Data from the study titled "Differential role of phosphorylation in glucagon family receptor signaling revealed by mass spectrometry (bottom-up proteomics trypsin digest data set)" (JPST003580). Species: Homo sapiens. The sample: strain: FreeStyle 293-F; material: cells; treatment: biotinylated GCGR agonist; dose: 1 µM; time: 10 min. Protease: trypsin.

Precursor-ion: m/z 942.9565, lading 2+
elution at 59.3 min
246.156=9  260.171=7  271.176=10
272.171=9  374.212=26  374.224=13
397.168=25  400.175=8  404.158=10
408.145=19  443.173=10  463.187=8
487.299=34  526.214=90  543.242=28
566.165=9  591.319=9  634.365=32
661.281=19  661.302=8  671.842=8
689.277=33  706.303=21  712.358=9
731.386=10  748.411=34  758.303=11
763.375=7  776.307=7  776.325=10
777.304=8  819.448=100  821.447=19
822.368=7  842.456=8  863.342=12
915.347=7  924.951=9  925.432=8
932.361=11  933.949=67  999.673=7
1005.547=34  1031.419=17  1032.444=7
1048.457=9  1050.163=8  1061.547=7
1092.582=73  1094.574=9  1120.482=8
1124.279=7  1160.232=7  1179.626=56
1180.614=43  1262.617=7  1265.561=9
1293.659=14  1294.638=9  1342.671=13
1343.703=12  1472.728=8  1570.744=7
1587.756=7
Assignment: (+57.02)-QLDEYSSSVANFLQAR - unlikely; alternatively QLD(+57.02)EYSSSVANFLQAR - unlikely; alternatively QLDE(+57.02)YSSSVANFLQAR - unlikely
Too few site-determining ions to place the modification firmly.
Measured neutral mass: 1883.898 Da
Marked peaks (best match): y2+ (246.156) | y3+ (374.212) | y4+ (487.299) | y5+ (634.365) | y6+ (748.411) | y7+ (819.448) | y9+ (1005.547) | y10+ (1092.582) | y12+ (1342.671) | y12++ (671.842) | b4+ (543.242) | b5+ (706.303) | y6-NH3+ (731.386) | b3-NH3+ (397.168) | b4-NH3+ (526.214) | b5-NH3+ (689.277) | b6-NH3+ (776.307) | b7-NH3+ (863.342) | b9-H2O+ (1048.457) | b10-NH3+ (1120.482) | a2+ (271.176) | p-H2O++ (933.949)